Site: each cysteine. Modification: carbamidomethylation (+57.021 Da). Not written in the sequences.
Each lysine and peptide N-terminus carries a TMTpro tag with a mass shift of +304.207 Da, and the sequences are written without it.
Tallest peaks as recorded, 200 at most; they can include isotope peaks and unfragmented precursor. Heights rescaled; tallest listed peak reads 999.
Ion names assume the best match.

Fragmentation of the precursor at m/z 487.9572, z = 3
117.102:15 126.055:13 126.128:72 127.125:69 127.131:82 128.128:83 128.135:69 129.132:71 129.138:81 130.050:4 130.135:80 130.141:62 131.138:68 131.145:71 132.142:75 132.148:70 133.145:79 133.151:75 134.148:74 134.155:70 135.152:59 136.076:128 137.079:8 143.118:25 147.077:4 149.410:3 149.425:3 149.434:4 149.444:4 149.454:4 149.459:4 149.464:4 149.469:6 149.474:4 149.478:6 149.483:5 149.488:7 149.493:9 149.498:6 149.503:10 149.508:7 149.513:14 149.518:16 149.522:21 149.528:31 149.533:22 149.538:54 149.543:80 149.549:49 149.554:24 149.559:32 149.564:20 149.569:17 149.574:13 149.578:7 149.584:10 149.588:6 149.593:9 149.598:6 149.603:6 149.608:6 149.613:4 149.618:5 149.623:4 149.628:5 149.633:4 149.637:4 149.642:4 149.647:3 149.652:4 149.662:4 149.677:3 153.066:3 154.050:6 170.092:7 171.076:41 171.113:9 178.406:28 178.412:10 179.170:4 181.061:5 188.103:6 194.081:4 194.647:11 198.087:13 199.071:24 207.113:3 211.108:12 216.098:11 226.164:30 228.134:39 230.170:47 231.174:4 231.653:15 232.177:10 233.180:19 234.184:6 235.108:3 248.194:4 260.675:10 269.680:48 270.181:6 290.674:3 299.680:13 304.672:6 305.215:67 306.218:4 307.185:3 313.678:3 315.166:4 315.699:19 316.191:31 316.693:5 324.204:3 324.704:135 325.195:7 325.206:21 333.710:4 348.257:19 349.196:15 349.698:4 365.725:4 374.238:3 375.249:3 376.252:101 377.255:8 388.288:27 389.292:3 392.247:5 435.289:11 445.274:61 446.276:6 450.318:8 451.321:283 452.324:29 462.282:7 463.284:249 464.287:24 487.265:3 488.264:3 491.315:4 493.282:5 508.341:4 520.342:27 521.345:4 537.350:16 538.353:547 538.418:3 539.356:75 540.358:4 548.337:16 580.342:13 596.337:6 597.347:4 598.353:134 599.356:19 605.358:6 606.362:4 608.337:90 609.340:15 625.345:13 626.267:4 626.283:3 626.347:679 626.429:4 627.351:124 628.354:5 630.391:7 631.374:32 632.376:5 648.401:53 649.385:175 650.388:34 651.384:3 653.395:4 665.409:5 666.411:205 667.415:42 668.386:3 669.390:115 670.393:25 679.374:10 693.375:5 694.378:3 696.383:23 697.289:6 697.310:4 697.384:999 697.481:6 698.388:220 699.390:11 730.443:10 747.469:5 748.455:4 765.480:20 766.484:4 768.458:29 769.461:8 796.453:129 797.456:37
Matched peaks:
mz,ion
451.321,y1
226.164,y1(2+)
538.353,y2
269.680,y2(2+)
666.411,y3
333.710,y3(2+)
765.480,y4
376.252,b1
463.284,b2
626.347,b3
697.384,b4
796.453,b5
520.342,y2-H2O
260.675,y2-H2O(2+)
648.401,y3-H2O
649.385,y3-NH3
324.704,y3-H2O(2+)
325.195,y3-NH3(2+)
747.469,y4-H2O
748.455,y4-NH3
374.238,y4-H2O(2+)
445.274,b2-H2O
608.337,b3-H2O
679.374,b4-H2O
348.257,a1
435.289,a2
598.353,a3
669.390,a4
768.458,a5
143.118,int. AV-CO
171.113,int. AV
188.103,int. QS-CO
198.087,int. QS-H2O
207.113,int. YA-CO
216.098,int. QS
228.134,int. VQ
235.108,int. YA
315.166,int. VQS
136.076,imm. Y
305.215,whole tag
126.128,reporter ion
127.125,reporter ion
127.131,reporter ion
128.128,reporter ion
128.135,reporter ion
129.132,reporter ion
129.138,reporter ion
130.135,reporter ion
130.141,reporter ion
131.138,reporter ion
131.145,reporter ion
132.142,reporter ion
132.148,reporter ion
133.145,reporter ion
133.151,reporter ion
134.148,reporter ion
134.155,reporter ion
135.152,reporter ion
137.079,imm. Y+i
270.181,y2(2+)+i
306.218,whole tag+i
325.206,y3-H2O(2+)+i
377.255,b1+i
446.276,b2-H2O+i
452.324,y1+i
464.287,b2+i
521.345,y2-H2O+i
539.356,y2+i
540.358,y2+2i
599.356,a3+i
609.340,b3-H2O+i
627.351,b3+i
628.354,b3+2i
650.388,y3-NH3+i
667.415,y3+i
670.393,a4+i
698.388,b4+i
699.390,b4+2i
766.484,y4+i
769.461,a5+i
797.456,b5+i
Candidates, best first:
1. ASYAVQSK - 99%
PTMs: only the fixed ones; Formula: C53[13C]14H110N12[15N]4O19; Calculated monoisotopic mass: 1460.8484 Da; Precursor error: +0.9 ppm; Matched intensity: 84%; Source protein: Moesin (MSN, P26038); Residues: 126-133; Observed mass: 1460.850 Da; Specificity: one end was not made by the enzyme; Order not fixed by the main ion series: none

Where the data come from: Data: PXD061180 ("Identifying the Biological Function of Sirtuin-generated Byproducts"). Sample: Homo sapiens. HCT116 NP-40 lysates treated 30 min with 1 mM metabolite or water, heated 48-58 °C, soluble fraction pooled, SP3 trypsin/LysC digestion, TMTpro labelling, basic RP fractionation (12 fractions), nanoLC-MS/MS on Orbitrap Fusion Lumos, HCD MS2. Experimental condition: strain: HCT116; material: cell lysate; extract: soluble fraction after 48-58 °C heat gradient; multiplexed treatments: water control, O-acetyl-ADP-ribose, ADP-ribose, nicotinamide, NAD, AMP (1 mM each). Digestion of the proteins employed trypsin. Instrument used: Orbitrap Fusion Lumos. Fragmentation used: HCD.